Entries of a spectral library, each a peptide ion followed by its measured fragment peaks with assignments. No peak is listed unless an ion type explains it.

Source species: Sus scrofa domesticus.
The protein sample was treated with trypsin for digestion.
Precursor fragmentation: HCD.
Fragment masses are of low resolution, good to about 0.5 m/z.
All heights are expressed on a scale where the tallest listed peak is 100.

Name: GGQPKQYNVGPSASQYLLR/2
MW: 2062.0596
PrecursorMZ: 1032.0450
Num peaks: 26
175.09 15 y1
226.19 74 b3-17
243.19 16 b3
340.17 6 b4
401.35 5 y3
578.36 10 b6-18
596.38 23 b6
597.49 12 b6 M+1
692.34 5 y5
742.33 6 b7-17
759.32 13 b7
779.31 10 y6
780.23 6 y6 M+1
856.44 6 b8-17
862.96 5 y15(2+)
873.43 7 b8
910.88 18 y16(2+)
972.54 34 b9
973.51 11 b9 M+1
1034.52 42 y9
1035.51 23 y9 M+1
1091.59 100 y10
1190.62 18 y11
1304.66 31 y12
1305.70 31 y12 M+1
1467.81 8 y13
Conf.: 0.99

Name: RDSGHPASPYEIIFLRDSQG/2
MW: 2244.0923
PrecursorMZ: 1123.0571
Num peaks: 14
272.18 98 b2
525.33 25 a5
536.23 40 b5-17
553.23 100 b5
554.16 22 b5 M+1
599.44 54 b11(2+)
655.94 43 b12(2+)
721.39 21 b7
808.31 19 b8
977.92 99 b17(2+)
1048.61 49 y9
1049.71 28 y9 M+1
1197.55 57 b11
1198.57 36 b11 M+1
Conf.: 0.99